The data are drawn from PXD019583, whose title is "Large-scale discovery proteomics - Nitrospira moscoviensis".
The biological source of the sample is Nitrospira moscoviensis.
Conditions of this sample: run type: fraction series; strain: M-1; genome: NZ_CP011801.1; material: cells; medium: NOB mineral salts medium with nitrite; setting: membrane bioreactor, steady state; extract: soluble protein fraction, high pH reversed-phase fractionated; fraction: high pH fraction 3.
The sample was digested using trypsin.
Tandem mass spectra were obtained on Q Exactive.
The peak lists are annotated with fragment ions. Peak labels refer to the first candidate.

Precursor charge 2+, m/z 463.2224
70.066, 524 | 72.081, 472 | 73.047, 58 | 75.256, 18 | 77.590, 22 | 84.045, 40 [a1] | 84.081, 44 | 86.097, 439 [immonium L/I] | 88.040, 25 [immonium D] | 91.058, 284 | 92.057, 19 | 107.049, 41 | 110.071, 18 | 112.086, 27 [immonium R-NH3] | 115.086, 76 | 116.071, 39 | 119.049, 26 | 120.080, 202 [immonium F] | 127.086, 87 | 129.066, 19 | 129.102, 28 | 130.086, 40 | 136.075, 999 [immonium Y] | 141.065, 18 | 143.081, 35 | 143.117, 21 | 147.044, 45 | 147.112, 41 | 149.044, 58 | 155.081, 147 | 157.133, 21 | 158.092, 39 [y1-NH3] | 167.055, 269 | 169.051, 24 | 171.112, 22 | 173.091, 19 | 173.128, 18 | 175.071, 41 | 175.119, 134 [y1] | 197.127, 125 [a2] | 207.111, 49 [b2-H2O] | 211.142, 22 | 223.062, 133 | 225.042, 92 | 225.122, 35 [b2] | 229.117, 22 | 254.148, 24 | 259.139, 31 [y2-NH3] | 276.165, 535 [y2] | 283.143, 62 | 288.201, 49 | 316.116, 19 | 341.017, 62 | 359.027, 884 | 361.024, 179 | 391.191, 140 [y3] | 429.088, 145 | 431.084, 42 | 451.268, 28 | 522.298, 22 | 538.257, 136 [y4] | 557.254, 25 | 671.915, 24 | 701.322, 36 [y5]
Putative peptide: [-17.0265]-QLYFDTR
Match probability: 99%
Not ruled out: -
Mods: cyclisation to pyroglutamate on the N-terminus
Elemental formula: C43H60N10O13
Precursor error: -4.2 ppm
Explained intensity: 40%
Bond coverage: 5 of 6
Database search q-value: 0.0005
Residues the ladder does not order: Q1-L2